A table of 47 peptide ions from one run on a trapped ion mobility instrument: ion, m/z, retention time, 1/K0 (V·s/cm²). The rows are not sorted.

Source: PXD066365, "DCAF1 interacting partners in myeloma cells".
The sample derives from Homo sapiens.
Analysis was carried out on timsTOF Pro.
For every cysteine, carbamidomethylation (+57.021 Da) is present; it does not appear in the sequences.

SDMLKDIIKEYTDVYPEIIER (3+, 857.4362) RT 108.6 min; 1/K0 = 0.972
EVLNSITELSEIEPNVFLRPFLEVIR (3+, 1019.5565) RT 118.3 min; 1/K0 = 1.089
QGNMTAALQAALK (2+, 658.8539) RT 76.7 min; 1/K0 = 0.940
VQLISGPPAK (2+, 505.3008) RT 50.2 min; 1/K0 = 0.821
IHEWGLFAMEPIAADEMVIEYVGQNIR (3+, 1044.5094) RT 118.7 min; 1/K0 = 1.063
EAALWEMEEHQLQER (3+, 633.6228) RT 80.6 min; 1/K0 = 0.864
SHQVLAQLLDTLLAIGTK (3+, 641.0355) RT 115.7 min; 1/K0 = 0.911
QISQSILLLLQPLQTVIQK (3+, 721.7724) RT 116.0 min; 1/K0 = 0.987
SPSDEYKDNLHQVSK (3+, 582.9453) RT 38.0 min; 1/K0 = 0.812
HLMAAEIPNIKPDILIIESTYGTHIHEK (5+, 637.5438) RT 96.1 min; 1/K0 = 0.880
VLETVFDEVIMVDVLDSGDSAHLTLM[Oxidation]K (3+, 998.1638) RT 113.3 min; 1/K0 = 1.143
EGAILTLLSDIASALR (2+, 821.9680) RT 119.0 min; 1/K0 = 1.100
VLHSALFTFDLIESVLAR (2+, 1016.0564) RT 114.4 min; 1/K0 = 1.210
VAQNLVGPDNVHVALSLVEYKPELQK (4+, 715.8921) RT 94.6 min; 1/K0 = 0.927
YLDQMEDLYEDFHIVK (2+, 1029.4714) RT 101.2 min; 1/K0 = 1.194
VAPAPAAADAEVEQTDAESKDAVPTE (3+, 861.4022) RT 71.2 min; 1/K0 = 1.014
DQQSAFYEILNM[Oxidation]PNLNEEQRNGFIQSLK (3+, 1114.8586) RT 103.2 min; 1/K0 = 1.060
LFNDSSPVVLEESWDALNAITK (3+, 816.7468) RT 113.0 min; 1/K0 = 1.041
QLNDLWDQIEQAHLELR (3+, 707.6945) RT 102.3 min; 1/K0 = 0.939
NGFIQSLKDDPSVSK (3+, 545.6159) RT 60.2 min; 1/K0 = 0.837
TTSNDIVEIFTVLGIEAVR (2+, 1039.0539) RT 117.6 min; 1/K0 = 1.179
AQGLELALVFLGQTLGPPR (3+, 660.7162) RT 115.9 min; 1/K0 = 0.980
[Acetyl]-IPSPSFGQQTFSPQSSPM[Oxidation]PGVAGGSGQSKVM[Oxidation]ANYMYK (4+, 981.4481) RT 95.8 min; 1/K0 = 0.948
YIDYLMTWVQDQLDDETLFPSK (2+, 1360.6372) RT 118.2 min; 1/K0 = 1.388
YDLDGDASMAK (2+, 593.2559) RT 51.7 min; 1/K0 = 0.873
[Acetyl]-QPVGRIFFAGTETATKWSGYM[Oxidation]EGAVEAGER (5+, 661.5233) RT 95.4 min; 1/K0 = 0.903
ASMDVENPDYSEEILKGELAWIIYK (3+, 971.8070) RT 111.4 min; 1/K0 = 1.027
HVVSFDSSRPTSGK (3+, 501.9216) RT 33.1 min; 1/K0 = 0.812
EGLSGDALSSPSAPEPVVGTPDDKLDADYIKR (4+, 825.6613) RT 84.0 min; 1/K0 = 1.032
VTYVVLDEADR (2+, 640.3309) RT 66.0 min; 1/K0 = 0.923
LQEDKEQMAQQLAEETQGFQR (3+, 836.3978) RT 77.9 min; 1/K0 = 0.921
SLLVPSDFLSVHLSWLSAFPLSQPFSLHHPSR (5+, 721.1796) RT 113.9 min; 1/K0 = 0.957
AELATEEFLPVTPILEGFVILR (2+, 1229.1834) RT 118.8 min; 1/K0 = 1.340
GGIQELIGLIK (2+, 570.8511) RT 102.2 min; 1/K0 = 0.894
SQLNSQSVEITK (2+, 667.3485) RT 45.6 min; 1/K0 = 0.936
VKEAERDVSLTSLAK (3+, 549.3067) RT 47.2 min; 1/K0 = 0.798
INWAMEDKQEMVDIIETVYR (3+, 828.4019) RT 109.2 min; 1/K0 = 0.948
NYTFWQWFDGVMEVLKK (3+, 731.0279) RT 117.9 min; 1/K0 = 0.941
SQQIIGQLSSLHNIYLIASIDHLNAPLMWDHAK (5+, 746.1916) RT 108.4 min; 1/K0 = 0.929
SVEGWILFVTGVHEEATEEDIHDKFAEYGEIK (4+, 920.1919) RT 128.0 min; 1/K0 = 1.079
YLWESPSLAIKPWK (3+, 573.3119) RT 93.8 min; 1/K0 = 0.871
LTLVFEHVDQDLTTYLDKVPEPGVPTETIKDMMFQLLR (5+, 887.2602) RT 117.3 min; 1/K0 = 1.057
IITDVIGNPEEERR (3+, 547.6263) RT 60.6 min; 1/K0 = 0.815
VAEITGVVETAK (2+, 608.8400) RT 56.7 min; 1/K0 = 0.911
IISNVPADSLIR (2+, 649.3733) RT 72.3 min; 1/K0 = 0.925
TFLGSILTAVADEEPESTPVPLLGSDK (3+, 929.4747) RT 115.6 min; 1/K0 = 1.011
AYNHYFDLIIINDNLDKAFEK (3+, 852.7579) RT 102.1 min; 1/K0 = 1.057